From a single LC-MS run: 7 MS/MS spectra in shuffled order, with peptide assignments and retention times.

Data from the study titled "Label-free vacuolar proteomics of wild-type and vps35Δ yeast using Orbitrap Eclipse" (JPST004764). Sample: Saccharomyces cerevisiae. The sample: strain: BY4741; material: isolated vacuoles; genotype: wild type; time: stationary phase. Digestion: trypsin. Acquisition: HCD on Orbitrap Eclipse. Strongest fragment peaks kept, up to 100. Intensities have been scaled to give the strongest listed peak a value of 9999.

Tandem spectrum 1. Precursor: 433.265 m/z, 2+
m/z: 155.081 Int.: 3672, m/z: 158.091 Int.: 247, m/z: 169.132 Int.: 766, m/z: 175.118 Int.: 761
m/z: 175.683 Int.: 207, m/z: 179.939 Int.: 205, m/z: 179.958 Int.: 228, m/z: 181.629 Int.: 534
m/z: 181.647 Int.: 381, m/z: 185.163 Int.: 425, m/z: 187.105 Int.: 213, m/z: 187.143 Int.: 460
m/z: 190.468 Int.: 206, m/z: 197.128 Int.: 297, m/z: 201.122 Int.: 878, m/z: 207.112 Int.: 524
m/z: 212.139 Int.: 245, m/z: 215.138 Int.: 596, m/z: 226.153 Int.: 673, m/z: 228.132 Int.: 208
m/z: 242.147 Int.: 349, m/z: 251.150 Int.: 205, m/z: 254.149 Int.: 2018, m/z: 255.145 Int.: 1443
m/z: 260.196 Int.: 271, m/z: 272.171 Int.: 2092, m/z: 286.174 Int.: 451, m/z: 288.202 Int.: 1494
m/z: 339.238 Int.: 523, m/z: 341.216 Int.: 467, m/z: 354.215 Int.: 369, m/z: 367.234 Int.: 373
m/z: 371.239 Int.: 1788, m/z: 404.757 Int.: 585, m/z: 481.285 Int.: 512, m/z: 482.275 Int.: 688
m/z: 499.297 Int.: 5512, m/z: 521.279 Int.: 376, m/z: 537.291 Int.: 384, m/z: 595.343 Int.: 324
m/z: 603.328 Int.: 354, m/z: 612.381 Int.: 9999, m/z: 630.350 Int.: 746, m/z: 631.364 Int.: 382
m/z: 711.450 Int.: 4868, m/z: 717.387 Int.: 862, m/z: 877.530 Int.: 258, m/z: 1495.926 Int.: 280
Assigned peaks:
mz,ion
155.081,b2
158.091,y1-17
169.132,int(PV-28)
175.118,y1
197.128,int(PV)
226.153,a3
228.132,int(QV)
242.147,int(LQ)
254.149,b3
255.145,y2-17
272.171,y2
339.238,a4
341.216,int(VLQ)
354.215,y3-17
367.234,b4
371.239,y3
404.757,y7^2
481.285,y4-18
482.275,y4-17
499.297,y4
612.381,y5
711.450,y6
Best hit: GPVLQVPR
Conf.: confident
tR = 25.3 min

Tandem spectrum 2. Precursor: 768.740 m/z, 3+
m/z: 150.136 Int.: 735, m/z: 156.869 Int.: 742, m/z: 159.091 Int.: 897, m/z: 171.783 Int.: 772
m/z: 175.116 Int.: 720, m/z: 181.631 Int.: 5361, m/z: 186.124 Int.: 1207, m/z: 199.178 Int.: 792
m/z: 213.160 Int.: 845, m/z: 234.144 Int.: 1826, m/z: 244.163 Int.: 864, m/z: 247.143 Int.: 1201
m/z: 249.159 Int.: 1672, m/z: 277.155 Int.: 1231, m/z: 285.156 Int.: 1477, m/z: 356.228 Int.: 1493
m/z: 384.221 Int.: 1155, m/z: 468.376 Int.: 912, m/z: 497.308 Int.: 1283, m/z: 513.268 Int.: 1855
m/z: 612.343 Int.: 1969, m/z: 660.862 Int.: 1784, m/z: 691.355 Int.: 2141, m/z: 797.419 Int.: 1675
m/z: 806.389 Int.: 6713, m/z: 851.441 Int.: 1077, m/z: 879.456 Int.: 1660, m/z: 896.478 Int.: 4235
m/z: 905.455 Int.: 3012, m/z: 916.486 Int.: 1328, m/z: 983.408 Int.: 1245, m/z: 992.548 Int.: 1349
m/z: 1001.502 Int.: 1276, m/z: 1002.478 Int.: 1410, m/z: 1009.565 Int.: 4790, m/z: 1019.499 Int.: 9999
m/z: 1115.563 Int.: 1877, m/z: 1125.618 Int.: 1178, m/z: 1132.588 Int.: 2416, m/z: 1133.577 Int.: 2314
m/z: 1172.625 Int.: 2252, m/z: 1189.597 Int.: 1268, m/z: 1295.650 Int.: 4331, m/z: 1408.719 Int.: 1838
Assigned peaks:
mz,ion
213.160,int(VL)
234.144,y2
249.159,int(IY-28)
277.155,int(IY)
285.156,b3
356.228,a4
384.221,b4
497.308,b5
691.355,y6
797.419,b9
806.389,y7
879.456,b10-17
896.478,b10
905.455,y8
992.548,b11-17
1001.502,y9-18
1002.478,y9-17
1009.565,b11
1019.499,y9
1115.563,y10-17
1132.588,y10
1172.625,b12
1295.650,y11
1408.719,y12
Best hit: LGNVLGGDAVIYLNVDNETLSK
Conf.: confident
tR = 60.2 min

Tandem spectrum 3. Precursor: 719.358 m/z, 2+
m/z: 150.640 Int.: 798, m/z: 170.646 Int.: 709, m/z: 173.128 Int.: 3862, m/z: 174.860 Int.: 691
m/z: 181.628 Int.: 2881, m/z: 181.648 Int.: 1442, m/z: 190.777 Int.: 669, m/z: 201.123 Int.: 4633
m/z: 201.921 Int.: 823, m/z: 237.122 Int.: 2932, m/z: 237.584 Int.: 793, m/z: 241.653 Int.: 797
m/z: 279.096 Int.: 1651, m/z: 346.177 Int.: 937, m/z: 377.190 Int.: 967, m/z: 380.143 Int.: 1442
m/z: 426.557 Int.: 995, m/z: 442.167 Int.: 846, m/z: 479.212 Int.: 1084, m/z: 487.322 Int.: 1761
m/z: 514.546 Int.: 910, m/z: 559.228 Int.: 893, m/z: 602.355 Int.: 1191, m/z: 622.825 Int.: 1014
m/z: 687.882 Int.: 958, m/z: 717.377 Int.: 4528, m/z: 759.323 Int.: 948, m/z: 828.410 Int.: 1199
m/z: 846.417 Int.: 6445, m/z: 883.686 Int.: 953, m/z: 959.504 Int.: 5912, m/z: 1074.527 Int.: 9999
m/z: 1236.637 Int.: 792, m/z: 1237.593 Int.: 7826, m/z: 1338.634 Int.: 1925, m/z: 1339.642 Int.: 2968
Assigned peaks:
mz,ion
173.128,a2
201.123,b2
279.096,int(YD)
346.177,b3-18
380.143,int(TYD)
479.212,b4
487.322,y4
602.355,y5
717.377,y6
828.410,y7-18
846.417,y7
959.504,y8
1074.527,y9
1237.593,y10
1338.634,y11
1339.642,y11 iso1
Best hit: VTYDLEDDNLLK
Conf.: confident
tR = 45.2 min

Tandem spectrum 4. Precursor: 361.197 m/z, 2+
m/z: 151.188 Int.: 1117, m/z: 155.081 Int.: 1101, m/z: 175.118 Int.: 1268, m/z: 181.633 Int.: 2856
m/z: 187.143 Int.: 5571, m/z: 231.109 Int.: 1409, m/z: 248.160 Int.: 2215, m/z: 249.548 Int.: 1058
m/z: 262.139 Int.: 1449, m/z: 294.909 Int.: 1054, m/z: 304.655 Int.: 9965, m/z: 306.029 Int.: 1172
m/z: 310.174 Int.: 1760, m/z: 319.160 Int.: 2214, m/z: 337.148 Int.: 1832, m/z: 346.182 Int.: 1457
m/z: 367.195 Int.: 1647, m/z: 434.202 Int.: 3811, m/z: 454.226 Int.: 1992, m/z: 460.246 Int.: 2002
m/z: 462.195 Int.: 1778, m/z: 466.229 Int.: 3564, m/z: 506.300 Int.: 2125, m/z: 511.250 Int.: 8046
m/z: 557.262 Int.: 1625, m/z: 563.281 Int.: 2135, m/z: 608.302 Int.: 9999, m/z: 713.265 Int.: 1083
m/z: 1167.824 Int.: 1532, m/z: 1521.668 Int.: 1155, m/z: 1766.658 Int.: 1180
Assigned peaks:
mz,ion
155.081,int(PG)
304.655,y6^2
310.174,y2
367.195,y3
454.226,y4
462.195,int(PGSGY)
511.250,y5
557.262,b6-18
608.302,y6
Best hit: IPGSGYK
Conf.: confident
tR = 9.0 min

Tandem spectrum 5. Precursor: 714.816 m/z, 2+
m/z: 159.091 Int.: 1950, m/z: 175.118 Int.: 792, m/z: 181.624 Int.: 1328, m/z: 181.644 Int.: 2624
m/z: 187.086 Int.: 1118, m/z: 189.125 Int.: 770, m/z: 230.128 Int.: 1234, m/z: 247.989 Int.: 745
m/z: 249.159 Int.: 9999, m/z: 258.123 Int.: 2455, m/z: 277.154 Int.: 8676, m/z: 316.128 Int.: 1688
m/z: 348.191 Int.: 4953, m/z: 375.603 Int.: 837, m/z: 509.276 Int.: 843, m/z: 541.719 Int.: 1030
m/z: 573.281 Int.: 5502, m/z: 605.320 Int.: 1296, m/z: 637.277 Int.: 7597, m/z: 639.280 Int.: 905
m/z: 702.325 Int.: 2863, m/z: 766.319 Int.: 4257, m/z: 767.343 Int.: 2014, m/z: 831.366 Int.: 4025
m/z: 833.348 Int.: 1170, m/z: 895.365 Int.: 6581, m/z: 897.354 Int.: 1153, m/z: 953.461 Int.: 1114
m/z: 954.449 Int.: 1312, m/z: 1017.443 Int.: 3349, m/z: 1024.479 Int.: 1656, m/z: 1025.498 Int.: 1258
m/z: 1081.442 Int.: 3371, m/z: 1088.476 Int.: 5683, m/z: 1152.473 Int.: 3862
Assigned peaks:
mz,ion
159.091,W immonium
175.118,y1
230.128,int(AW-28)
249.159,a2
258.123,int(AW)
277.154,b2
316.128,int(WE)
348.191,b3
573.281,y5-64
637.277,y5
702.325,y6-64
766.319,y6
831.366,y7-64
895.365,y7
1017.443,y8-64
1081.442,y8
1088.476,y9-64
1152.473,y9
Best hit: LYAWEEPM[+15.9949]M[+15.9949]AR
Conf.: confident
tR = 33.5 min

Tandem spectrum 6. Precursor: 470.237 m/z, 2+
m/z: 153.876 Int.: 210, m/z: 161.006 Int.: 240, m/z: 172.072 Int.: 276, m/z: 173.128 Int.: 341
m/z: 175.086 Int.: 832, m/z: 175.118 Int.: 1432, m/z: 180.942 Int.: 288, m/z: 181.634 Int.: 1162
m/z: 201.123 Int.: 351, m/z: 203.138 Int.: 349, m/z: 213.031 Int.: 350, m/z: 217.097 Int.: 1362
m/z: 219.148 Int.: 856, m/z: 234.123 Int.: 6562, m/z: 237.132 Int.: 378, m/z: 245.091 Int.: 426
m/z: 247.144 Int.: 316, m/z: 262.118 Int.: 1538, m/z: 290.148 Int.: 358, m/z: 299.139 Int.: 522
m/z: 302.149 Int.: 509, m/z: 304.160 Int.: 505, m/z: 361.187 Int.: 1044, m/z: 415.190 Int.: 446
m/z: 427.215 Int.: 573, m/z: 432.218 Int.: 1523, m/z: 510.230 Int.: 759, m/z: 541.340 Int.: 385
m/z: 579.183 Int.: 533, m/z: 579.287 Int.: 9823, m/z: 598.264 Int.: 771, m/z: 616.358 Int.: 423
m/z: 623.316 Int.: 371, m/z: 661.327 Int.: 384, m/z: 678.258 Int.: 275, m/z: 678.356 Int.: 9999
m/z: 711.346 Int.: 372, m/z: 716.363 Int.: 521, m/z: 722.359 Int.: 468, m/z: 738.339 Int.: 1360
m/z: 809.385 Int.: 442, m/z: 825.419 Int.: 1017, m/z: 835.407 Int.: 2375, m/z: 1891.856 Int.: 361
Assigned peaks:
mz,ion
175.118,y1
219.148,int(FV-28)
234.123,a2
245.091,b2-17
247.144,int(FV)
262.118,b2
290.148,y4^2
304.160,y2
361.187,b3
415.190,y3-17
432.218,y3
579.287,y4
661.327,y5-17
678.356,y5
825.419,y6
Best hit: NFVFQER
Conf.: confident
tR = 27.4 min

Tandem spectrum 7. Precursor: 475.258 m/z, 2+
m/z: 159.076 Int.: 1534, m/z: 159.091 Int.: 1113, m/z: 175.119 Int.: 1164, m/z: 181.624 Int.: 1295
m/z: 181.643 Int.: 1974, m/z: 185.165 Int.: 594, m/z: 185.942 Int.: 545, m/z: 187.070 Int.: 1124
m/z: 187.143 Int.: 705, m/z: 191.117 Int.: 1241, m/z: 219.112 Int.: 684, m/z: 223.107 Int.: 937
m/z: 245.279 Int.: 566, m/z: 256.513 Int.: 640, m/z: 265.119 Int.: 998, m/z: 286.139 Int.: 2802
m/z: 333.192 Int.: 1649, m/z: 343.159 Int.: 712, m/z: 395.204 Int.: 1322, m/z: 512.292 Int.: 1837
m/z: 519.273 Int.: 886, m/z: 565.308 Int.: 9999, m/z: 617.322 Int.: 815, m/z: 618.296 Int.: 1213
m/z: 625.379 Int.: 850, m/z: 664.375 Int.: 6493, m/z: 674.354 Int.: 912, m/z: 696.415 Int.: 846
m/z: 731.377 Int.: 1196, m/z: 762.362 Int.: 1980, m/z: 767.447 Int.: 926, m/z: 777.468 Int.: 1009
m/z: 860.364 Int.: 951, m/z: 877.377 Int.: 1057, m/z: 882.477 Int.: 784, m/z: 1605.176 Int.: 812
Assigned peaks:
mz,ion
175.119,y1
286.139,b3
395.204,y3
565.308,y5
664.375,y6
Best hit: GDIVGIGYR
Conf.: confident
Apparently also in the isolation window: YESYDAALSLHR/3 at m/z 475.56, with y4 512.292, y5 625.379, y6 696.415, y7 767.447, y8 882.477
tR = 30.1 min